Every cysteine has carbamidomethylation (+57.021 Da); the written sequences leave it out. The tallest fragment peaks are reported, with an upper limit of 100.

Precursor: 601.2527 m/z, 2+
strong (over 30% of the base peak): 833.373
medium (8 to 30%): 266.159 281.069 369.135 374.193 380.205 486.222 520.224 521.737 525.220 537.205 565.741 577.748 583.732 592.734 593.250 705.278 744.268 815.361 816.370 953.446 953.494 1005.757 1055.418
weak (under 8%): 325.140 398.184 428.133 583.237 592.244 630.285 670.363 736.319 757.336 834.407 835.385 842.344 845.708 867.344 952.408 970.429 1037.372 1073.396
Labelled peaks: y_6 736.32; y_7 833.37; y_8 970.43; y_9^2 565.74; b_3 369.14; b_6 744.27; b_9 1055.42; y_2-18 266.16; y_7-18 815.36; y_8-18 952.41; b_9-18 1037.37; prec-18^2 592.24; prec-17^2 592.73; y_7-18 iso1 816.37
Candidate: ACHPYDSSHK - near certain, 99%
PTMs: only the fixed ones
Precursor mass error: -6.1 ppm
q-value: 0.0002
Source protein: NFX1-type zinc finger-containing protein 1 (ZNFX1, Q9P2E3)
Position in protein: 1305-1314
Observed mass: 1200.491 Da
Order taken from the database: Y5-D6, S7-H9

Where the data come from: Species sampled: Homo sapiens. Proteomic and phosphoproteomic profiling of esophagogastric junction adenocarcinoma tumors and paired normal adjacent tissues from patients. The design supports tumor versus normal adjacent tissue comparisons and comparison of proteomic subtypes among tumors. Cleavage enzyme: trypsin. What were the spectra measured on? autoflex.